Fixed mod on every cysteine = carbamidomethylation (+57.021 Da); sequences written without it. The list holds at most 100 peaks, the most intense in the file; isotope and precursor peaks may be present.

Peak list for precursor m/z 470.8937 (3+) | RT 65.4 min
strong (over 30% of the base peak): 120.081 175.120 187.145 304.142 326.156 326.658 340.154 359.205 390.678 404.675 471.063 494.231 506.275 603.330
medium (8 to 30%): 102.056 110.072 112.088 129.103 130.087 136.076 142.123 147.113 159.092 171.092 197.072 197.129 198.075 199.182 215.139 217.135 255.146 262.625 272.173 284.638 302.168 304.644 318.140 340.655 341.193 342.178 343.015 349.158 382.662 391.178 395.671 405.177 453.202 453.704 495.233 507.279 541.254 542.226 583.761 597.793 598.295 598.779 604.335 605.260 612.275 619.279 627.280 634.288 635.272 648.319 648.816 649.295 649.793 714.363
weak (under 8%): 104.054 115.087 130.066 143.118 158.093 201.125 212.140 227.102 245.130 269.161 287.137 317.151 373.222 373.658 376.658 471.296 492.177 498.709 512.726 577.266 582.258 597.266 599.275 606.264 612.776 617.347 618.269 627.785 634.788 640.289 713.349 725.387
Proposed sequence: ITISPEEPFSPR with a calcium ion in place of two protons (+37.947 Da) (unlocalised)
How sure: probable, 90%
Source protein: Nitrite oxidoreductase subunit C (nrxC, Q1PZD4) | Residues: 143-154 | Neutral mass: 1409.659 Da
Peak assignments: 603.33 is y_5+, 506.28 is y_4+, 120.08 is imm. F, 359.21 is y_3+, 187.15 is a_2+, 175.12 is y_1+, 255.15 is y_2-NH3+, 272.17 is y_2+, 604.34 is y_5+ isotope, 102.06 is imm. E, 302.17 is y_5++, 215.14 is b_2+, 649.30 is y_11++, 507.28 is y_4+ isotope, 598.78 is y_10++, 714.36 is y_6-H2O+, 649.79 is y_11++ isotope, 342.18 is y_3-NH3+, 112.09 is imm. R-NH3, 542.23 is y_9++, 341.19 is y_3-H2O+, 197.13 is b_2-H2O+, 158.09 is y_1-NH3+, 498.71 is y_8++, 245.13 is y_4-NH3++, 640.29 is y_11-H2O++

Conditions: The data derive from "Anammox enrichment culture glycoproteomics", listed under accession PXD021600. Species in the dataset: Candidatus Kuenenia stuttgartensis and Candidatus Brocadia sapporoensis. Conditions of this sample: material: enrichment culture biomass. Digestion: trypsin. MS instrument: Q Exactive | fragmentation: HCD.